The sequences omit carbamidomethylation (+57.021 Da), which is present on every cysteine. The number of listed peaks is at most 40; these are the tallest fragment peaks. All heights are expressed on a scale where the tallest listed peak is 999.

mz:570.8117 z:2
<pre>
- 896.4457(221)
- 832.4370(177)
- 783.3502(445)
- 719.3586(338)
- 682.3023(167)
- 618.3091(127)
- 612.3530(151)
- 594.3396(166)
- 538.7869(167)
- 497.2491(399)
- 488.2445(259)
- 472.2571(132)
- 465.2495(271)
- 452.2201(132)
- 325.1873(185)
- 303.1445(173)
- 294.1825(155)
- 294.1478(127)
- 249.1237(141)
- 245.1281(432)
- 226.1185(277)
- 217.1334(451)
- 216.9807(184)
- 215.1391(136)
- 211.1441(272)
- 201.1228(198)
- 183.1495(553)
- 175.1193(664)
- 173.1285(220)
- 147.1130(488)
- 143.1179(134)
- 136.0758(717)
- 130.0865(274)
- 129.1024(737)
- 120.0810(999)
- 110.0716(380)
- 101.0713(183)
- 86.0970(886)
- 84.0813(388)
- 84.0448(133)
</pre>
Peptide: YRVETVFAR (prob. 60%)
Neutral mass: 1139.609 Da
Fragment assignments: 84.0448 E-H2O immonium, 120.0810 F immonium, 136.0758 Y immonium, 175.1193 y1, 303.1445 b2-NH3

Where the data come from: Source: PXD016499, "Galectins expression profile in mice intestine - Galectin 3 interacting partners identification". This sample is of Mus musculus origin. Sample conditions: strain: C57BL/6; material: jejunum enterocytes. Peptides were produced with trypsin as the protease. Peptides were fragmented with HCD.